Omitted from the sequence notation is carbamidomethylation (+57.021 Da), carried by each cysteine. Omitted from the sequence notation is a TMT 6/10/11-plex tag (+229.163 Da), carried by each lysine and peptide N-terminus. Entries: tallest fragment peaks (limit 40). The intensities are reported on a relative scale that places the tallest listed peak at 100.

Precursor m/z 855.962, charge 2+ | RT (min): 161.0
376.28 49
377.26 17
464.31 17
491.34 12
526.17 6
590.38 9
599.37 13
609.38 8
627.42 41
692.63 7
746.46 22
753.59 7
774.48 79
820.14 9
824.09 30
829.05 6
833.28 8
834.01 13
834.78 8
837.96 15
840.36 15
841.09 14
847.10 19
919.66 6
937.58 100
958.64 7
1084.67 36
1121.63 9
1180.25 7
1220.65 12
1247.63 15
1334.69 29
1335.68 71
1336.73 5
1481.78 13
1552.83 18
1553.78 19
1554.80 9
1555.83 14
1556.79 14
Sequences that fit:
* FSYFPSYVDK [high]
Mods: only the fixed ones
Molecular formula: C78[13C]8H121N13[15N]2O21
Intensity explained: 74%
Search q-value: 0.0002
From protein: Thiosulfate sulfurtransferase/rhodanese-like domain-containing protein 2 (TSTD2, Q5T7W7)
Protein positions: 332-341
Peak identities: 376.28 [y1]; 377.26 [b1]; 464.31 [b2]; 491.34 [y2]; 590.38 [y3]; 599.37 [a3]; 609.38 [b3-H2O]; 627.42 [b3]; 746.46 [a4]; 753.59 [y4]; 774.48 [b4]; 840.36 [y5]; 847.10 [precursor-H2O^2]; 919.66 [y6-H2O]; 937.58 [y6]; 958.64 [b6]; 1084.67 [y7]; 1121.63 [b7]; 1220.65 [b8]; 1247.63 [y8]; 1334.69 [y9]; 1335.68 [b9]; 1336.73 [b9+i]

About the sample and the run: The sample was taken from Homo sapiens. The study develops small-molecule molecular glues that reprogram the CRL4-CRBN E3 ligase to degrade the Treg transcription factor Helios. Global proteomics in Jurkat cells treated with DMSO (triplicate) or 1 µM of compound ALV1 or ALV2 for 4 hours assesses degradation selectivity, with all conditions multiplexed in one TMT 11-plex pool analysed as 24 fractions. Recorded for this sample: run type: fraction series; strain: Jurkat; material: cells; health: T-cell acute lymphoblastic leukemia cell line; time: 4 hours; tmt channels: vehicle (DMSO) x3, ALV1 1 µM, ALV2 1 µM; fraction: 24. Digestion: trypsin. Fragmentation: CID; instrument: Orbitrap Fusion Lumos. Fragments were measured at unit resolution, so match them within 0.5 m/z.